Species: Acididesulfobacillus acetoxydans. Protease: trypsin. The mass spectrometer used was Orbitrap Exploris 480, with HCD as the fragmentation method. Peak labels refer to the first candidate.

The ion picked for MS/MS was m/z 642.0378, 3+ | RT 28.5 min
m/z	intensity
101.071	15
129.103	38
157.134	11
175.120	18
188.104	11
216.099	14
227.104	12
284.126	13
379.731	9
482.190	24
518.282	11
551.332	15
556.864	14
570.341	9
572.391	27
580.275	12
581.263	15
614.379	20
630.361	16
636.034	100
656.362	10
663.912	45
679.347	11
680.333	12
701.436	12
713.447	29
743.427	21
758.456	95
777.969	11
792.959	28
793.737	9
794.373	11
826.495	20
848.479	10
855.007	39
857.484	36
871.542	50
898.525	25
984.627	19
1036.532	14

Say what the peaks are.
101.071 = a1+, 175.120 = y1+, 188.104 = a2+, 216.099 = b2+, 227.104 = int PE, 284.126 = int GPE, 379.731 = y7++, 482.190 = b5-NH3+, 518.282 = b10-H2O++, 551.332 = y15+++, 556.864 = y10++, 570.341 = y16+++, 572.391 = y5+, 580.275 = b6-H2O+, 581.263 = b6-NH3+, 614.379 = y11++, 636.034 = parent-H2O+++, 663.912 = y12++, 679.347 = b7-H2O+, 680.333 = b7-NH3+, 701.436 = y6+, 713.447 = y13++, 758.456 = y7+, 777.969 = y14++, 794.373 = b8-H2O+, 826.495 = y15++, 855.007 = y16++, 871.542 = y8+, 898.525 = y17++, 984.627 = y9+, 1036.532 = b10-NH3+

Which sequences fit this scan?
QSGPEVVDKLLGEGLVKR, probability 99%